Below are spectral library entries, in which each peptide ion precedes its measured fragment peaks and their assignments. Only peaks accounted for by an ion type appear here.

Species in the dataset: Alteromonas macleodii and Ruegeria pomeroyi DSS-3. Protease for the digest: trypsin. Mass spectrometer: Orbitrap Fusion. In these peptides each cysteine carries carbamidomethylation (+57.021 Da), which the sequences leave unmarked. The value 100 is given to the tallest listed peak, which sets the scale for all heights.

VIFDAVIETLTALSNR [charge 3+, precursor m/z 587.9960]
175.119 32 y1
185.165 98 a2
201.123 8 int(LS)
213.159 38 b2
263.102 19 int(FD)
286.140 11 int(DAV)
289.161 8 y2
334.139 32 int(FDA)
376.193 39 y3
433.204 13 int(FDAV)
489.278 60 y4
546.292 17 b5
560.314 56 y5
645.355 17 b6
661.362 100 y6
774.443 16 y7
875.498 13 y8
986.519 14 y9-H2O
Chance of being right: 0.99

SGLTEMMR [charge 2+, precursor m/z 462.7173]
158.092 8 y1-NH3
171.112 6 int(GL)
175.119 39 y1
187.144 52 int(LT-CO)
197.128 4 int(LT-H2O)
203.102 5 int(TE-CO)
213.086 3 int(TE-H2O)
215.139 15 int(LT)
231.097 9 int(TE)
240.134 3 b3-H2O
258.144 9 b3
261.090 3 int(EM)
289.133 12 y2-NH3
306.159 10 y2
341.181 3 b4-H2O
359.192 4 b4
362.137 6 int(TEM)
381.684 3 y6-H2O²⁺
410.196 8 y7-H2O²⁺
420.173 7 y3-NH3
437.199 33 y3
548.229 5 y4-H2O
566.241 39 y4
649.276 4 y5-H2O
667.288 100 y5
780.371 13 y6
837.393 8 y7
Chance of being right: 0.99

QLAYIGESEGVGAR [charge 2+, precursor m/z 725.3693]
158.092 2 y1-NH3
171.112 3 int(IG)
175.119 22 y1
207.112 7 int(AY-CO)
214.154 32 a2
224.138 16 b2-H2O
225.122 9 b2-NH3
235.107 7 int(AY)
242.149 30 b2
246.155 3 y2
295.175 15 b3-H2O
296.158 13 b3-NH3
303.177 12 y3
313.187 35 b3
348.193 3 int(LAY)
458.238 7 b4-H2O
476.250 7 b4
571.326 4 b5-H2O
675.341 21 y7
716.363 21 parent-H2O²⁺
804.379 11 y8
861.403 100 y9
974.490 44 y10
1137.549 31 y11
1191.572 3 y12-NH3
1208.586 49 y12
Chance of being right: 0.99

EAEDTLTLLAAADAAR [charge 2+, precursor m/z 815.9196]
157.133 4 int(LA-CO)
158.091 4 y1-NH3
173.091 15 a2
175.119 40 y1
183.076 14 b2-H2O
185.128 4 int(LA)
187.071 4 int(AD)
197.128 10 int(TL-H2O)
199.071 4 int(DT-H2O)
201.087 26 b2
215.139 21 int(TL)
217.081 13 int(DT)
245.076 14 int(ED)
302.137 4 a3
312.118 9 b3-H2O
316.114 9 int(AED)
317.192 41 y3
328.112 16 int(EDT-H2O)
346.124 6 int(EDT)
432.218 13 y4
445.156 6 b4
503.258 19 y5
528.192 33 b5-H2O
546.205 5 b5
574.293 42 y6
645.329 78 y7
659.284 4 b6
742.325 14 b7-H2O
758.416 82 y8
871.497 46 y9
972.544 100 y10
1057.548 4 b10
1085.636 32 y11
1186.684 20 y12
1301.694 15 y13
Chance of being right: 0.99

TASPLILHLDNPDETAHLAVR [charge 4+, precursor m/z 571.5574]
157.097 22 int(SP-CO)
159.076 21 int(AS)
173.092 100 b2
175.119 45 y1
183.149 32 int(PL-CO)
185.092 23 int(SP)
185.128 9 int(LA)
199.180 14 int(LI-CO)
211.144 40 int(PL)
213.087 25 int(PD)
223.155 18 int(LH-CO)
227.175 10 int(LI)
251.150 47 int(LH)
260.123 16 b3
274.186 11 y2
298.182 47 y5²⁺
324.228 26 int(PLI)
345.224 35 y3
364.233 26 int(ILH)
366.176 11 int(HLD)
384.228 10 y7²⁺
411.260 11 int(SPLI)
448.749 12 y8²⁺
458.308 50 y4
506.777 12 y18⁴⁺
507.029 13 y18⁴⁺ isotope
529.932 21 y14³⁺
545.784 10 y10-H2O²⁺
554.789 43 y10²⁺
574.369 12 int(PLILH)
595.368 47 y5
605.316 12 y16³⁺
643.014 10 y17³⁺
666.405 30 y6
669.322 13 y12²⁺
675.363 10 y18³⁺
725.865 18 y13²⁺
767.451 38 y7
794.397 37 y14²⁺
850.933 14 y15²⁺
896.491 23 y8
1003.548 13 y18-H2O²⁺
1011.520 17 y9
1108.573 33 y10
1222.616 10 y11
1337.637 17 y12
Chance of being right: 0.99

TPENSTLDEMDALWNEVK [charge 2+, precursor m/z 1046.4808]
159.092 63 W immonium
171.113 63 a2
199.108 84 b2
215.138 8 int(TL)
226.082 7 int(EN-H2O)
227.103 47 int(PE)
244.092 48 int(EN)
246.180 53 y2
301.130 9 int(WN)
310.140 33 b3-H2O
318.110 11 int(MDA)
328.149 52 b3
341.146 58 int(PEN)
343.162 14 int(NEV)
357.213 14 y3-H2O
375.223 10 y3
424.180 9 b4-H2O
428.179 14 int(PENS)
430.171 31 int(WNE)
442.194 45 b4
489.266 90 y4
511.214 39 b5-H2O
529.229 35 b5
612.268 29 b6-H2O
675.350 100 y5
725.349 10 b7-H2O
788.429 23 y6
858.379 16 b8
859.469 51 y7
974.498 49 y8
995.953 25 y17²⁺
1105.539 52 y9
1234.572 57 y10
1287.528 15 b12-NH3
1349.604 97 y11
1462.679 47 y12
1563.743 16 y13
1650.767 26 y14
1764.796 14 y15
Chance of being right: 0.99